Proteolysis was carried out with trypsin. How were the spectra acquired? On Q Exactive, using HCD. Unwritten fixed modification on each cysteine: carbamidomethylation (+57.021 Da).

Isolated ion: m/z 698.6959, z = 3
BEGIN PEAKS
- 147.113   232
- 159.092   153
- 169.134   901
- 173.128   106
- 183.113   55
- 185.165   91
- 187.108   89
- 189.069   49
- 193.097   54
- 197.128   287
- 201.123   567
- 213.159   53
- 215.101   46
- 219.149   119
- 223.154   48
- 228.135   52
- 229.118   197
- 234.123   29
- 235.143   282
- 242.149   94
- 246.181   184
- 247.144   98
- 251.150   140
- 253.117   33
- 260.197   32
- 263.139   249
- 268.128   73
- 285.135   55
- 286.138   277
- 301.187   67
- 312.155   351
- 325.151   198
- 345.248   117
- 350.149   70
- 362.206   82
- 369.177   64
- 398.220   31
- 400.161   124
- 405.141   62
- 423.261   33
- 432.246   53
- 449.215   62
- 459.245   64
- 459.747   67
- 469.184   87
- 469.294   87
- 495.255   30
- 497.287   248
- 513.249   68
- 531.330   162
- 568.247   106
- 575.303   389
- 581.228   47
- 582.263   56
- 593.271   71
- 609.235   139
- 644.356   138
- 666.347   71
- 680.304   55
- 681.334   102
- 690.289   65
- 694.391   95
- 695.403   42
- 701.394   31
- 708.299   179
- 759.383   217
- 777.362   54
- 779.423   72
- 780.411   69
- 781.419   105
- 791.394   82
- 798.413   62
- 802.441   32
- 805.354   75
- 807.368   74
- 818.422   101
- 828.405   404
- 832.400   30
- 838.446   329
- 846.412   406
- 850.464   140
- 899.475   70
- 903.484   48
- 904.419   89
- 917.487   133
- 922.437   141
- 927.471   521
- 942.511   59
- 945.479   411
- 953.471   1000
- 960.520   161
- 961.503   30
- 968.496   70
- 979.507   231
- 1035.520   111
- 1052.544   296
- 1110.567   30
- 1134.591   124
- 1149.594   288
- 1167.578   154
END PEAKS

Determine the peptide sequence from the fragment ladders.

At charge 3+, a precursor m/z of 698.6959 gives a neutral mass of 2093.066 Da.

Reading the y ions from the C-terminus, with water plus a proton (19.018) as the start:
y1 147.113: +128.095 = K
y2 246.181: +99.068 = V
y3 345.248: +99.067 = V
y4 531.330: +186.082 = W
y5 694.391: +163.061 = Y
y6 781.419: +87.028 = S
y7 838.446: +57.027 = G
y8 953.471: +115.025 = D
y9 1052.544: +99.073 = V
y10 1149.594: +97.050 = P
Step from the final y ion to the whole peptide (MH+): 944.48 = a gap, left open

b series, reading in from the N-terminus, initial value a proton (1.007):
b2 247.144: +246.137 = possibly F + V (order not shown)
b4 497.287: +250.143 = possibly H + L/I (order not shown)
b5 644.356: +147.069 = F
b6 759.383: +115.027 = D
b7 846.412: +87.029 = S
b8 945.479: +99.067 = V

These singly charged ions give only part of the sequence: <246.137><250.143>FDSVPVDGSYWVVK.

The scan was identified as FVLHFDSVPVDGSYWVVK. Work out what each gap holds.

FV accounts for the 246.137 gap (calc. 246.137).
LH accounts for the 250.143 gap (calc. 250.143).
The peptide's calculated mass is 2093.062 Da.

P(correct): 99%
Fragment assignments: 953.471 = y8; 169.134 = internal-VP-28; 927.471 = b8-18; 945.479 = b8; 846.412 = b7; 828.405 = b7-18; 575.303 = y10^2; 312.155 = internal-PVD; 838.446 = y7; 1052.544 = y9; 1149.594 = y10; 197.128 = internal-VP; 497.287 = b4; 147.113 = y1; 759.383 = b6; 246.181 = y2; 531.330 = y4; 159.092 = immonium W; 251.150 = internal-LH; 644.356 = b5; 917.487 = a8; 400.161 = internal-HFD; 219.149 = a2; 345.248 = y3; 1035.520 = y9-17; 173.128 = y3^2; 781.419 = y6; 818.422 = a7; 247.144 = b2; 694.391 = y5; 185.165 = internal-VL-28; 187.108 = internal-SV; 469.294 = a4; 350.149 = internal-YW; 513.249 = internal-LHFD; 369.177 = internal-PVDG; 449.215 = internal-YWV; 285.135 = internal-HF; 213.159 = internal-VL; 223.154 = internal-LH-28; 215.101 = internal-VD; 398.220 = internal-LHF
Probably co-isolated: DLGMEALNEYLK, 2+, precursor 698.34. Ions: 229.118 = b2; 260.197 = y2; 286.138 = b3; 423.261 = y3; 666.347 = y5; 850.464 = y7; 979.507 = y8; 1167.578 = y10